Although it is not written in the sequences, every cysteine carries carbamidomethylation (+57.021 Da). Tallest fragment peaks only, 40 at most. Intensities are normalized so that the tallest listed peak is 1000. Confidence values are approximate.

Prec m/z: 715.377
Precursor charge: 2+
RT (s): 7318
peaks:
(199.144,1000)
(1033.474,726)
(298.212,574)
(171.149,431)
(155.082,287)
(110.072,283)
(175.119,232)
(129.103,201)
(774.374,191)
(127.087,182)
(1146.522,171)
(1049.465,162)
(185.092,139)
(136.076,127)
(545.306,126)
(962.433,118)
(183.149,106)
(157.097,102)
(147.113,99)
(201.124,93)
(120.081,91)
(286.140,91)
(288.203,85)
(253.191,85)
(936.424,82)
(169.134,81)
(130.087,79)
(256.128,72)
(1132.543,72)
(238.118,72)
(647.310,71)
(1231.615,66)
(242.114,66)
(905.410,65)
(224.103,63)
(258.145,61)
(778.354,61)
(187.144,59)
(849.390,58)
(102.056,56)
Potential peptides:
* VVVVPSAMAGETNR 99%
PTMs: none
Formula: C60H104N18O20S
Calculated mass: 1428.7395 Da
Matched intensity: 56%
Backbone bonds with an ion: 8 of 13
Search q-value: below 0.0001
Measured neutral mass: 1428.739 Da
Residues whose order the peaks leave open: A9-N13
Peaks accounted for: 102.056 (imm E), 157.097 (internal PS-CO), 171.149 (a2), 175.119 (y1), 185.092 (internal PS), 199.144 (b2), 238.118 (internal PSA-H2O), 256.128 (internal PSA), 298.212 (b3), 647.310 (y6), 778.354 (y7), 849.390 (y8), 936.424 (y9), 1033.474 (y10), 1132.543 (y11), 1231.615 (y12)
Apparently also in the isolation window: GDLPSGMGGDAGELR, 2+, precursor 716.33. Ions: 286.140 (b3), 288.203 (y2), 545.306 (y5), 774.374 (y8), 905.410 (y9), 962.433 (y10), 1049.465 (y11), 1146.522 (y12)

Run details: Taxon: Bordetella bronchiseptica. Recorded for this sample: material: cells; medium: Stainer-Scholte medium. The peptides result from digestion with trypsin. Instrument used: Q Exactive.